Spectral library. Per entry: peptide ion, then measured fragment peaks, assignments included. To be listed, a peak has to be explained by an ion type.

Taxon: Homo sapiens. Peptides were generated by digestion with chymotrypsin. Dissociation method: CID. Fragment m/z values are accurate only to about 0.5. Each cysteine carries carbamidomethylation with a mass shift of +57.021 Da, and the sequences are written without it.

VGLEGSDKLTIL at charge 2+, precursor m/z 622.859
m/z: 245.20 intensity: 24 label: y_2
m/z: 399.34 intensity: 26 label: b_4
m/z: 456.29 intensity: 23 label: b_5
m/z: 557.46 intensity: 47 label: b_11²⁺
m/z: 613.79 intensity: 56 label: precursor-H2O²⁺
m/z: 658.34 intensity: 16 label: b_7
m/z: 846.50 intensity: 32 label: y_8
m/z: 899.44 intensity: 39 label: b_9
m/z: 982.52 intensity: 65 label: b_10-H2O
m/z: 1000.52 intensity: 100 label: b_10
m/z: 1001.54 intensity: 29 label: b_10 isotope
m/z: 1113.69 intensity: 20 label: b_11
Confidence: confident